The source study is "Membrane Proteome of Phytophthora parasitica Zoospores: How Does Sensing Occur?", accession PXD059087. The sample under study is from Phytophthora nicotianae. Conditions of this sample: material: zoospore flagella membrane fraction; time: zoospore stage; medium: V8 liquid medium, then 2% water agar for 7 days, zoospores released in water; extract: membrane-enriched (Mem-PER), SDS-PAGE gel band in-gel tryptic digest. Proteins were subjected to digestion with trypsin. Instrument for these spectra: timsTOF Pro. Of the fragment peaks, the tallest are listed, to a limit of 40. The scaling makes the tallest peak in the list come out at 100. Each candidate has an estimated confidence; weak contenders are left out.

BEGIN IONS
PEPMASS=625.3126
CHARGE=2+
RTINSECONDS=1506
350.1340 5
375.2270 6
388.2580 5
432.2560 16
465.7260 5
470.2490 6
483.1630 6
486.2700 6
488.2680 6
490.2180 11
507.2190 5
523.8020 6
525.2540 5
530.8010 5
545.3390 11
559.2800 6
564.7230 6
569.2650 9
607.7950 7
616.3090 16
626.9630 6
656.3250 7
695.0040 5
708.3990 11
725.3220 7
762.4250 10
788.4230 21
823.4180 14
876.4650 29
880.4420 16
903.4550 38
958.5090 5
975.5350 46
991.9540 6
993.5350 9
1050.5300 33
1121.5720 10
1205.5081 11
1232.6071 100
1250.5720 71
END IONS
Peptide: QAFDDQLGSLR, 99%
Modifications: none; Theoretical neutral mass: 1248.6099 Da; Precursor mass error: +0.6 ppm; Explained intensity: 24%; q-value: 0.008; Precursor neutral mass: 1248.611 Da; Residues whose order the peaks leave open: D5-Q6, G8-R11
Fragment matches:
  903.4550 y8
  1050.5300 y9
  788.4230 y7
  432.2560 y4
  616.3090 precursor-H2O++
  545.3390 y5
  1121.5720 y10